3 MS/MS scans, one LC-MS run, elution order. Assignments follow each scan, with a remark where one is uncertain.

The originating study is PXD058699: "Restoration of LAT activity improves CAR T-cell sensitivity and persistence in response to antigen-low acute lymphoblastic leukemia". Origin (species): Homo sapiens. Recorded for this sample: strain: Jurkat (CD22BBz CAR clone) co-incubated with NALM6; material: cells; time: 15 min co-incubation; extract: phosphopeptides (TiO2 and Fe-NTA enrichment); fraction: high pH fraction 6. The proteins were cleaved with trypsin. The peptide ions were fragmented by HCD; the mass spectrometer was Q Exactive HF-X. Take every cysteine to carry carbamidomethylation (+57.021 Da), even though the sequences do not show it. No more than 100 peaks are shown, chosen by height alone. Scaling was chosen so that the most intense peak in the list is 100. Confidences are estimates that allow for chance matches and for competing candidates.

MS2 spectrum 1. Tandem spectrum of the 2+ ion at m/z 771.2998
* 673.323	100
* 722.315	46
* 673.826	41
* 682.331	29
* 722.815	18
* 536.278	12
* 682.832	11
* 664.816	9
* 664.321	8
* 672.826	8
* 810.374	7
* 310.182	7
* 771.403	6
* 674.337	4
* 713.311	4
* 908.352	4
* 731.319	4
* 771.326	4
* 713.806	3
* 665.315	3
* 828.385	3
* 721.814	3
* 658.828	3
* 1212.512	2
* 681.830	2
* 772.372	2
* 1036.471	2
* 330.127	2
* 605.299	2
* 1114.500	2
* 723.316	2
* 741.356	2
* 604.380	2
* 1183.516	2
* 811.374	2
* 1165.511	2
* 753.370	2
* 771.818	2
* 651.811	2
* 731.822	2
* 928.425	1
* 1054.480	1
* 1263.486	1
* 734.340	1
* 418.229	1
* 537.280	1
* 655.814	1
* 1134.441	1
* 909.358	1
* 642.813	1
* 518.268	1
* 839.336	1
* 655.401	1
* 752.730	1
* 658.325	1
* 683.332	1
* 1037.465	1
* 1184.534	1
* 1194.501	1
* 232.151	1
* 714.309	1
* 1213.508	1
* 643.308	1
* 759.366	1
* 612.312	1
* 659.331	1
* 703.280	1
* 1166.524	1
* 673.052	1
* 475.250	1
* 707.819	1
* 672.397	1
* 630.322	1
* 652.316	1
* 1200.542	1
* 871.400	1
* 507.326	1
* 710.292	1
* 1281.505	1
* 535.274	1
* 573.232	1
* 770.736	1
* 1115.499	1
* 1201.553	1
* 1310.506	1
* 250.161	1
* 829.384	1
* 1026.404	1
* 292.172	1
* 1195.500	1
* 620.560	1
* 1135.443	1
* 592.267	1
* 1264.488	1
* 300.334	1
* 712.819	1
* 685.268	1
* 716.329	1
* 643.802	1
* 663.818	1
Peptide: R(+6)S(ph)WGHES(ph)PEER(+6) (confidence 0.90)
Mass error: -3.2 ppm
Protein: G patch domain-containing protein 8 (GPATCH8, Q9UKJ3)
Marked peaks: b2-H3PO4 at 232.151, y2-H2O at 292.172, y2 at 310.182, b2 at 330.127, b3-H3PO4 at 418.229, b4-H3PO4 at 475.250, y4-H2O at 518.268, y4 at 536.278, y4 13C at 537.280, b4 at 573.232, y5-H3PO4 at 605.299, b5-H3PO4 at 612.312, y5-H2O at 685.268, y5 at 703.280, b5 at 710.292, precursor-H3PO4++ at 722.315, precursor-H3PO4++ 13C at 722.815, precursor-H3PO4++ 13C2 at 723.316, y6-H3PO4 at 734.340, b6-H3PO4 at 741.356, b6 at 839.336, y7-H3PO4 at 871.400, b7-H3PO4 at 908.352, b7-H3PO4 13C at 909.358, y8-H3PO4 at 928.425, y8 at 1026.404, y9-H3PO4 at 1114.500, y9-H3PO4 13C at 1115.499, b9-H3PO4 at 1134.441, b9-H3PO4 13C at 1135.443, b10-H3PO4 at 1263.486, b10-H3PO4 13C at 1264.488, y10-H3PO4 at 1281.505

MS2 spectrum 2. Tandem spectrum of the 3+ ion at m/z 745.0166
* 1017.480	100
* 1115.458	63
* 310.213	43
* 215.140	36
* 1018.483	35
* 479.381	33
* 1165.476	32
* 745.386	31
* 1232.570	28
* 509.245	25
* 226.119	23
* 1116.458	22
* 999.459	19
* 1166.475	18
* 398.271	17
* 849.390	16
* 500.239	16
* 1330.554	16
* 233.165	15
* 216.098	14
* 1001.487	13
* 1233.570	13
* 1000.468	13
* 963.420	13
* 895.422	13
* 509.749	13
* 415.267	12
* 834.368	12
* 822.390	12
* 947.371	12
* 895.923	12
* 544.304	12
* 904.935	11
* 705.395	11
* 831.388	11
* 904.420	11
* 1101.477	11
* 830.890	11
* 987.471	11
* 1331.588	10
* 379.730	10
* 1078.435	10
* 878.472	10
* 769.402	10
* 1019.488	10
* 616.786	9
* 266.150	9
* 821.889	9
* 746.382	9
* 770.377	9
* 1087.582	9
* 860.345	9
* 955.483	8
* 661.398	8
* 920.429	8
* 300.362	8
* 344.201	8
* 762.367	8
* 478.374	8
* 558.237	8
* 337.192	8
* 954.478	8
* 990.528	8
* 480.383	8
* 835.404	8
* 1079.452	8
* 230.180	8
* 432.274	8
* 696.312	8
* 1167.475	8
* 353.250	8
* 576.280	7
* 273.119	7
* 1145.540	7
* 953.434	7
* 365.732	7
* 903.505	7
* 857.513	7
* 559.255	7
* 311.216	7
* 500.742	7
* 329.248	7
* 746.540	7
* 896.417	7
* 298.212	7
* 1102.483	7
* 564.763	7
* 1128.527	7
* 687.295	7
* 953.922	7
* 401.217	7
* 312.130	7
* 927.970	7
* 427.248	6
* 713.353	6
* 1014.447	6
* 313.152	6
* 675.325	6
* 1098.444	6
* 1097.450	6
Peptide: LTIFGNSAVSQPASSSNHS(ph)SR(+6) (confidence 0.60); or LTIFGNSAVSQPASSSNHSS(ph)R(+6) (confidence 0.40)
Protein: E3 ubiquitin-protein ligase NEDD4 (NEDD4, P46934)
Marked peaks for the leading candidate: b2 at 215.140, int. NSA at 273.119, b3-H2O at 310.213, b3-H2O 13C at 311.216, int. SQP at 313.152, y3-H3PO4 at 337.192, y10-H3PO4++ at 509.245, y10-H3PO4++ 13C at 509.749, y10++ at 558.237, y12-H3PO4++ at 616.786, y6-H3PO4 at 675.325, y7-H3PO4 at 762.367, y17-H3PO4++ at 830.890, y17-H3PO4++ 13C at 831.388, y8-H3PO4 at 849.390, y7 at 860.345, b9 at 903.505, y18-H3PO4++ at 904.420, y9-H3PO4 at 920.429, y8 at 947.371, b10 at 990.528, y10-H3PO4 at 1017.480, y10-H3PO4 13C at 1018.483, y10-H3PO4 13C2 at 1019.488, y10-H2O at 1097.450, y10-NH3 at 1098.444, y10 at 1115.458, y10 13C at 1116.458, y11-H3PO4 at 1145.540, y12-H3PO4 at 1232.570, y12-H3PO4 13C at 1233.570, y12 at 1330.554

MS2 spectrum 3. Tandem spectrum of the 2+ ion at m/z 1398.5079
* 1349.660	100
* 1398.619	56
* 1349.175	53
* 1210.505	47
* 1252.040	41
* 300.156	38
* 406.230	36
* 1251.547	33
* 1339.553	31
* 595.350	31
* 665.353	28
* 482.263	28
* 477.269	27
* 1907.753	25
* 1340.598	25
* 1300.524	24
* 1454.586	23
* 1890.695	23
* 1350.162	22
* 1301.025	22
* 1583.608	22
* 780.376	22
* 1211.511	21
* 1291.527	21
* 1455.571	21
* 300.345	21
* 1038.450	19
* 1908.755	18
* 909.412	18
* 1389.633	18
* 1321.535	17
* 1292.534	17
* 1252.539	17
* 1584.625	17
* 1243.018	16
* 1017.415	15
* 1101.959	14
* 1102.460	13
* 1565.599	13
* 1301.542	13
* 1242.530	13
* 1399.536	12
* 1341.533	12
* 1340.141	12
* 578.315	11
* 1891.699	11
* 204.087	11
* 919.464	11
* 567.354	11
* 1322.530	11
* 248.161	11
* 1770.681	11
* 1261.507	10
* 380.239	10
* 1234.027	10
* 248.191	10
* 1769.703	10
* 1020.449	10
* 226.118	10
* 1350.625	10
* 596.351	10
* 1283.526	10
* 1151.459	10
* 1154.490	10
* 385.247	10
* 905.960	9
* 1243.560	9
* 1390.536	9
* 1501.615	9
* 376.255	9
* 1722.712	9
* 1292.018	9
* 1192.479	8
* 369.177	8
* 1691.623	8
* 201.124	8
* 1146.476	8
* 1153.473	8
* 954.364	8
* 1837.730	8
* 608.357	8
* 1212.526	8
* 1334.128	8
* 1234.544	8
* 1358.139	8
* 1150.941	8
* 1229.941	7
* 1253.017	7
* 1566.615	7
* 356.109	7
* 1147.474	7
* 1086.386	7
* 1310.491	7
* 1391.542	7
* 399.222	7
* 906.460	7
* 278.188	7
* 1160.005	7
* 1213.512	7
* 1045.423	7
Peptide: ALDIS(ph)LS(ph)S(ph)GEEDEGDEEDSTAGTTK (confidence 0.95)
Mass error: +5.0 ppm
Protein: pre-rRNA 2'-O-ribose RNA methyltransferase FTSJ3 (FTSJ3, Q8IY81)
Marked peaks: y2 at 248.161, b3 at 300.156, y4 at 406.230, y5 at 477.269, b5-H3PO4 at 482.263, y6 at 578.315, b6-H3PO4 at 595.350, b6-H3PO4 13C at 596.351, y7 at 665.353, y8 at 780.376, y9 at 909.412, y10-H2O at 1020.449, y10 at 1038.450, y11 at 1153.473, y12-H2O at 1192.479, y12 at 1210.505, y12 13C at 1211.511, y13-H2O at 1321.535, y13-H2O 13C at 1322.530, y13 at 1339.553, y14 at 1454.586, y15-H2O at 1565.599, y15-H2O 13C at 1566.615, y15 at 1583.608, y15 13C at 1584.625, y17 at 1769.703